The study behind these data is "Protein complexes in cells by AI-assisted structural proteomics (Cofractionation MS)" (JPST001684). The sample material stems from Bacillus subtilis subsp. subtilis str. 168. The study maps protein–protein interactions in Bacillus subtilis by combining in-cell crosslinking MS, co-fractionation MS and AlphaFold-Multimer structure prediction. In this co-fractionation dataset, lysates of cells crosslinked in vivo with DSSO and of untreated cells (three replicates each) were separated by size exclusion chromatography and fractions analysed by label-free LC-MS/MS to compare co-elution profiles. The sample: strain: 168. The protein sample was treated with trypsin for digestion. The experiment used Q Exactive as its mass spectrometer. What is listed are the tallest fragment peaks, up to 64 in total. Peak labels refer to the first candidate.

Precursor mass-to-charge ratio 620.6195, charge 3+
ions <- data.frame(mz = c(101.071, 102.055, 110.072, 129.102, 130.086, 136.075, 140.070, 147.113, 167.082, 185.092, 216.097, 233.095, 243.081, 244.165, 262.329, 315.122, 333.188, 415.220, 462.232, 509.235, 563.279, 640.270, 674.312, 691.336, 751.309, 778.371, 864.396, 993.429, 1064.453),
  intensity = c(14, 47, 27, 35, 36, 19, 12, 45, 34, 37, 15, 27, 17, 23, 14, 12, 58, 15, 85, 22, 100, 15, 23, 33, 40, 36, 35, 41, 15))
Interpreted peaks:
* 333.188 = y3 +GTR
* 462.232 = y4 +E
* 563.279 = y5 +T
* 691.336 = y6 +Q
* 778.371 = y7 +S
* 640.270 = b5
* 674.312 = y6-NH3
* 243.081 = b2-H2O
* 751.309 = b6-H2O
* 864.396 = b7-H2O
* 993.429 = b8-H2O
* 102.055 = a1
* 233.095 = a2
* 216.097 = int. SQ
* 509.235 = int. LEHE
* 101.071 = immonium Q
* 110.072 = immonium H
Ranked matches:
* EMLEHELEASQTEGTR, fairly high
Formula: C75H122N22O31S
Precursor mass error: -0.0 ppm
Intensity explained: 68%
Bond coverage: 6 of 15
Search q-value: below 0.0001
Order not shown by the fragments: E1-H5, E6-A9, G14-R16